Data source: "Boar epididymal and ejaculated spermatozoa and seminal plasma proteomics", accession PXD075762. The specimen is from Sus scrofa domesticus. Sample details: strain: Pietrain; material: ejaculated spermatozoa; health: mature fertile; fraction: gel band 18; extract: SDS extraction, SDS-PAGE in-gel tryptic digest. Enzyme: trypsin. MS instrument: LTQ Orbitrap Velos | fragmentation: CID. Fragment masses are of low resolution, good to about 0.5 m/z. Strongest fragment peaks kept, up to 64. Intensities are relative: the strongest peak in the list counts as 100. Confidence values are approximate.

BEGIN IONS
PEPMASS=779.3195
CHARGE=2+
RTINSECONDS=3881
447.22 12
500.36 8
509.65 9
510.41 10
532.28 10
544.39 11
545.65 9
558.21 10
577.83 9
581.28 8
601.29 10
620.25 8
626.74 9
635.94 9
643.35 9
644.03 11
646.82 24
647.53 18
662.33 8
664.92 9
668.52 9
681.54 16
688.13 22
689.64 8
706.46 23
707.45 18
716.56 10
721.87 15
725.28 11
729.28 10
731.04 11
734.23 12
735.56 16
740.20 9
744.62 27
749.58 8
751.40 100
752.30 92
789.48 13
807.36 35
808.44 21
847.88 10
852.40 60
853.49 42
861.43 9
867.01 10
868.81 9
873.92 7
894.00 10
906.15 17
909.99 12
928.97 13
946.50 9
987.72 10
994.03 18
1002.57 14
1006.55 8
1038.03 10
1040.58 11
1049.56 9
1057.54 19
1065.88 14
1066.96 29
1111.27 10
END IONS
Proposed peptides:
- YWC(+57.02)PVTPNYDQD	0.35
Precursor neutral mass: 1556.624 Da
Peaks accounted for: b3 at 510.41, b5 at 706.46, y6 at 751.40, b6-H2O at 789.48, b6 at 807.36, b6 M+1 at 808.44, y7 at 852.40, y7 M+1 at 853.49